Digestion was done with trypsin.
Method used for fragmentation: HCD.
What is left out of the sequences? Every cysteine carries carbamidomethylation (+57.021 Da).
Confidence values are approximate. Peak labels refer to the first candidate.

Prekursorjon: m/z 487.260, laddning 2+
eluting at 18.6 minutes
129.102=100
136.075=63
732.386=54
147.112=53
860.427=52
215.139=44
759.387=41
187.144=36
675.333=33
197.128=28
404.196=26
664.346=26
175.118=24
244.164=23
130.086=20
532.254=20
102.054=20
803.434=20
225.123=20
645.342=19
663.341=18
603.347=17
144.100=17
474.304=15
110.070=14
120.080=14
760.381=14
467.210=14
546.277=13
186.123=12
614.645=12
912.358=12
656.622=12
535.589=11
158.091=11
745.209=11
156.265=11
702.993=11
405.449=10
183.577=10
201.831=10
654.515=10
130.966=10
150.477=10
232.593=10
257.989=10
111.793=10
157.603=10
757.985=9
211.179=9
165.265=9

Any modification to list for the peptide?
The answer is no.

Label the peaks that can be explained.
| m/z | ion |
|---|---|
| 147.112 | y1 +K |
| 244.164 | y2 +P |
| 404.196 | y3 +C |
| 532.254 | y4 +Q |
| 645.342 | y5 +I |
| 759.387 | y6 +N |
| 860.427 | y7 +T |
| 215.139 | b2 +IT |
| 129.102 | y1-H2O |
| 130.086 | y1-NH3 |
| 197.128 | b2-H2O |
| 187.144 | a2 |

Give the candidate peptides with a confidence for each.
{"ITNIQCPK": "confident"}

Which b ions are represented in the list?
b2.

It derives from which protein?
C-C motif chemokine 8 (CCL8, P80075), residues 54 to 61.

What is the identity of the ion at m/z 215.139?
The ion at m/z 215.139 is b2, corresponding to the first 2 residues (IT), charge 1+.

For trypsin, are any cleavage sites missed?
Missed sites: 0.